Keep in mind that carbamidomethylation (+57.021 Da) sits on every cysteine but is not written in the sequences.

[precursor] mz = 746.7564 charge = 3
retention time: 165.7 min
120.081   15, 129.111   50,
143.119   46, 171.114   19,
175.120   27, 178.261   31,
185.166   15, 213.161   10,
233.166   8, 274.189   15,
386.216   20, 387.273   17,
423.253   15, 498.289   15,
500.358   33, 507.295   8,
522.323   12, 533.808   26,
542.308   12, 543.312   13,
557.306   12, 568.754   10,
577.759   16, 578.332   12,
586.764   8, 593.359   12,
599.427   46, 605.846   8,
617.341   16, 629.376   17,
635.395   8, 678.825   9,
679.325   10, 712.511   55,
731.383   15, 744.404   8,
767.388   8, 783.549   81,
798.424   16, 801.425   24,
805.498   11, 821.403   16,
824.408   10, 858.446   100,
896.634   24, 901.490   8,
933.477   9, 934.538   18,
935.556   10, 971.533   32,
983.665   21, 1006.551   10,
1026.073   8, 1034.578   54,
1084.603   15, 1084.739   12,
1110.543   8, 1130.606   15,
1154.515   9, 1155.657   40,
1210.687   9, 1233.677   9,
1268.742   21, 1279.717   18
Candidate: AVPLFHGSQGCTSLALVLLVR [99%]
Intensity explained: 36%; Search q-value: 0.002; Source protein: Nitrogenase iron-molybdenum cofactor biosynthesis protein NifN (RHE_PD00198, Q8KL97); Position in protein: 34-54; Measured neutral mass: 2237.247 Da; Residues the ladder does not order: A1-V2, P3-T12
Ions assigned:
ion	m/z
y7	783.549
y6	712.511
y19^2	1034.578
a2	143.119
y5	599.427
y4	500.358
y1	175.120
y8	896.634
y9	983.665
b2	171.114
y3	387.273
F immonium	120.081
y2	274.189
y19-17^2	1026.073

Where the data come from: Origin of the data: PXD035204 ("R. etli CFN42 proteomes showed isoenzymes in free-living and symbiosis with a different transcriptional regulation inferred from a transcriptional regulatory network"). Source species: Rhizobium etli CFN 42. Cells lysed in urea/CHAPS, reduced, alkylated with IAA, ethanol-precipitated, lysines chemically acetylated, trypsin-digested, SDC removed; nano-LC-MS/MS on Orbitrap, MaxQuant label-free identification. Recorded for this sample: strain: CFN42; material: bacteroids from root nodules; setting: symbiosis with Phaseolus vulgaris; time: 18 days post-inoculation. Digestion of the proteins employed trypsin. Acquisition details: instrument LTQ, fragmentation HCD.